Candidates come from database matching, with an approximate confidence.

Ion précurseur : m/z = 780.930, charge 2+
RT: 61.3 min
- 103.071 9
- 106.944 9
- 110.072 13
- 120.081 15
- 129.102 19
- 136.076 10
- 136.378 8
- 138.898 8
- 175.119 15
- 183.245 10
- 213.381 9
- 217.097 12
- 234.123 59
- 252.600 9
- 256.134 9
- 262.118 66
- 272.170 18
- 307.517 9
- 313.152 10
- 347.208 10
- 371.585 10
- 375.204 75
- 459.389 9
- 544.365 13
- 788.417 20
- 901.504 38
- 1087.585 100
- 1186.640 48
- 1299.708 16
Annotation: 175.119 is y(1) +R | 544.365 is y(4) +QKI | 788.417 is y(6) +ED | 901.504 is y(7) +L | 1087.585 is y(8) +W | 1186.640 is y(9) +V | 262.118 is b(2) +NF | 375.204 is b(3) +I | 234.123 is a(2) | 347.208 is a(3) | 120.081 is immonium F
First choice: NFIVWLEDQKIR
Match probability: 99%
Mods: none | Intensity explained: 70% | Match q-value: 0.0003 | Protein match: RNA transcription, translation and transport factor protein (RTRAF, Q9Y224) | Position in protein: 27-38 | Measured neutral mass: 1559.845 Da

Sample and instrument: Organism(s): Homo sapiens. Recorded for this sample: run type: fraction series; material: kidney cortex biopsy, pooled; fraction: gel slice 19. Enzyme: trypsin. The experiment used Q Exactive HF as its mass spectrometer.